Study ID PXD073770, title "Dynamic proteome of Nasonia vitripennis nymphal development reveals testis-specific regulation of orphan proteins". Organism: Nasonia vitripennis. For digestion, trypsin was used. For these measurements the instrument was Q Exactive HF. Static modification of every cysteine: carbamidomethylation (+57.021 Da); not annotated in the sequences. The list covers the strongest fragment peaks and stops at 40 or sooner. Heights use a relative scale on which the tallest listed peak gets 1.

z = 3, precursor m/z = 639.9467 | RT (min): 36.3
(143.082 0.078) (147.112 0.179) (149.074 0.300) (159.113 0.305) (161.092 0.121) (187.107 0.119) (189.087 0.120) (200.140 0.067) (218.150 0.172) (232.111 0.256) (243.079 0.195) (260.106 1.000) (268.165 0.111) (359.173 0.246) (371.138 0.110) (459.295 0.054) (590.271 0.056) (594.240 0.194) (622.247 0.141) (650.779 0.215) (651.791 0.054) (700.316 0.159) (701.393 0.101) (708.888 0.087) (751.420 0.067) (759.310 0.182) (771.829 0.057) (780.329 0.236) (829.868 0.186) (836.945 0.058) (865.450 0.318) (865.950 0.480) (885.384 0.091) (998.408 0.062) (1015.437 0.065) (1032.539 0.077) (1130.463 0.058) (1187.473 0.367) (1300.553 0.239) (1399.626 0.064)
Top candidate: MQVCVLGDQQHCDEAK
Match probability: 99%
Close rivals: none
Mods: only the fixed ones; Monoisotopic mass: 1916.8179 Da; Error: +0.2 ppm; Matched intensity: 63%; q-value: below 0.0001; Species: Nasonia vitripennis; Order taken from the database: M1-Q2, C12-E14
Annotated peaks: 147.11: y1 +K, 218.15: y2 +A, 622.25: y5 +CDE, 759.31: y6 +H, 1015.44: y8 +QQ, 1130.46: y9 +D, 1187.47: y10 +G, 594.24: y10 2+, 1300.55: y11 +L, 650.78: y11 2+, 1399.63: y12 +V, 700.32: y12 2+, 780.33: y13 2+ +C, 829.87: y14 2+ +V, 260.11: b2 +MQ, 359.17: b3 +V, 200.14: y2-H2O, 998.41: y8-NH3, 771.83: y13-NH3 2+, 243.08: b2-NH3, 885.38: b8-H2O, 232.11: a2